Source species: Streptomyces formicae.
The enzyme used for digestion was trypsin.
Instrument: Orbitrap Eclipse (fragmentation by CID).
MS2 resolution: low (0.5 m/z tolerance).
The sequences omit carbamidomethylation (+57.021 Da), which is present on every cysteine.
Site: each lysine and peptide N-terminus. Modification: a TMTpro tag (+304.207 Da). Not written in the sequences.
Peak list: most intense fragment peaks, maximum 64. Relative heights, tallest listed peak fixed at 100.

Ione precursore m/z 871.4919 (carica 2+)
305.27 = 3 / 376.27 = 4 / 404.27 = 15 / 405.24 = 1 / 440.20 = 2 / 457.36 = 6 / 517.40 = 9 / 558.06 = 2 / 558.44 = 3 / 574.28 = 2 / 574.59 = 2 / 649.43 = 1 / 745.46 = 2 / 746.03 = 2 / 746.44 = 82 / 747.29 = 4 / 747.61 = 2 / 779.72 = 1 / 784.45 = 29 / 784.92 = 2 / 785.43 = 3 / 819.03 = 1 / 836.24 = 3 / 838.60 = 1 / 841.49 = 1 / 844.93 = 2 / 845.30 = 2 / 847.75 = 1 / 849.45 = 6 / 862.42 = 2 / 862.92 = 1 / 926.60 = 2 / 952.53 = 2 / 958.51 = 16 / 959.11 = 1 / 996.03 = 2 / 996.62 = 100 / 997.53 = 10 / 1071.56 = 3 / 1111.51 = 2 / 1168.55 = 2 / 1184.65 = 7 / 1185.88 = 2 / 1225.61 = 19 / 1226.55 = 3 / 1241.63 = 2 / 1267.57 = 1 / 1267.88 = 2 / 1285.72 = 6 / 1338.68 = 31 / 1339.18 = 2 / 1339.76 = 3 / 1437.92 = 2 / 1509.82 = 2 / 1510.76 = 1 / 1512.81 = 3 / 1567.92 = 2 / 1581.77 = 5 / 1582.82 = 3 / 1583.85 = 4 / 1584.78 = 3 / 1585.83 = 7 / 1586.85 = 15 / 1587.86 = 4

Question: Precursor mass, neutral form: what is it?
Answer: A neutral mass of 1740.969 Da follows from (m/z − 1.00728) × 2.

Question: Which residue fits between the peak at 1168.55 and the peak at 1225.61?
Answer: The peaks are 57.06 apart, matching glycine (G) with residue mass 57.02.

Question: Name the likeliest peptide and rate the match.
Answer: VIGGDPDLITPGQR (confident, 99%)

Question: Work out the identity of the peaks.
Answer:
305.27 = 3 none / 376.27 = 4 a1 / 404.27 = 15 b1 / 405.24 = 1 b1 iso1 / 440.20 = 2 y4-NH3 / 457.36 = 6 y4 / 517.40 = 9 b2 / 558.06 = 2 none / 558.44 = 3 y5 / 574.28 = 2 none / 574.59 = 2 none / 649.43 = 1 none / 745.46 = 2 none / 746.03 = 2 none / 746.44 = 82 b5 / 747.29 = 4 b5 iso1 / 747.61 = 2 none / 779.72 = 1 none / 784.45 = 29 y7 / 784.92 = 2 none / 785.43 = 3 none / 819.03 = 1 none / 836.24 = 3 none / 838.60 = 1 none / 841.49 = 1 none / 844.93 = 2 none / 845.30 = 2 none / 847.75 = 1 none / 849.45 = 6 none / 862.42 = 2 none / 862.92 = 1 none / 926.60 = 2 none / 952.53 = 2 none / 958.51 = 16 b7 / 959.11 = 1 none / 996.03 = 2 none / 996.62 = 100 y9 / 997.53 = 10 y9 iso1 / 1071.56 = 3 b8 / 1111.51 = 2 y10 / 1168.55 = 2 y11 / 1184.65 = 7 b9 / 1185.88 = 2 none / 1225.61 = 19 y12 / 1226.55 = 3 y12 iso1 / 1241.63 = 2 none / 1267.57 = 1 none / 1267.88 = 2 none / 1285.72 = 6 b10 / 1338.68 = 31 y13 / 1339.18 = 2 none / 1339.76 = 3 none / 1437.92 = 2 none / 1509.82 = 2 none / 1510.76 = 1 none / 1512.81 = 3 none / 1567.92 = 2 none / 1581.77 = 5 none / 1582.82 = 3 none / 1583.85 = 4 none / 1584.78 = 3 none / 1585.83 = 7 none / 1586.85 = 15 none / 1587.86 = 4 none